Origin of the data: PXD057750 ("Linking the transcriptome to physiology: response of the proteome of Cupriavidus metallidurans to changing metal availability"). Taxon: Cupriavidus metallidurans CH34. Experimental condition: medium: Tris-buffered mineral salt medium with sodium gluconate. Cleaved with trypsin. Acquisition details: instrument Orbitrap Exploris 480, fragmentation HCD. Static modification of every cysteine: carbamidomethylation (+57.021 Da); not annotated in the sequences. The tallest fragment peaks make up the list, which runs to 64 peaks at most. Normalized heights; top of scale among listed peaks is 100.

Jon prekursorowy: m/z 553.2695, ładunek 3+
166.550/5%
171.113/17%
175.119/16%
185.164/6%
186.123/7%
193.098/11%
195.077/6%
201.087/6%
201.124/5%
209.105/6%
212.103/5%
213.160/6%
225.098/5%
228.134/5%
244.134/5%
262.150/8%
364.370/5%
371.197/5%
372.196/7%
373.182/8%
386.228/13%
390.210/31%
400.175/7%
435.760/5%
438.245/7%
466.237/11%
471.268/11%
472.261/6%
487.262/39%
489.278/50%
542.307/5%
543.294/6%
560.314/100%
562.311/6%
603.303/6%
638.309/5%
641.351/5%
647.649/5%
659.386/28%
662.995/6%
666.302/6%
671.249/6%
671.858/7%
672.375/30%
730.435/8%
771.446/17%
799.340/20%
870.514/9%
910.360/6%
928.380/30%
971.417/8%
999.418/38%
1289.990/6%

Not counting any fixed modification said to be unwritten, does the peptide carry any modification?
None.

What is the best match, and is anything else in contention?
SGIAHSMDEAVAVQSR, probability 0.99

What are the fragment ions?
171.11 = internal GI, 175.12 = y1, 201.09 = internal EA, 209.11 = internal AH, 225.10 = internal HS, 228.13 = internal VQ, 262.15 = y2, 372.20 = y3-H2O, 373.18 = y3-NH3, 390.21 = y3, 400.18 = b8++, 438.25 = a5, 466.24 = b5, 471.27 = y4-H2O, 489.28 = y4, 542.31 = y5-H2O, 543.29 = y5-NH3, 560.31 = y5, 659.39 = y6, 666.30 = b7-H2O, 799.34 = b8, 910.36 = b9-H2O, 928.38 = b9, 999.42 = b10

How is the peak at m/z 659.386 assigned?
At m/z 659.386: y6, corresponding to the last 6 residues (VAVQSR), charge 1+.

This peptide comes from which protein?
Carbamoyl phosphate synthase large chain (carB, Q1LLA4), residues 146 to 161.

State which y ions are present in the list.
y1, y2, y3, y4, y5 and y6.

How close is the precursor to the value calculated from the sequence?
The calculated m/z comes out at 553.2703, for an error of -1.4 ppm.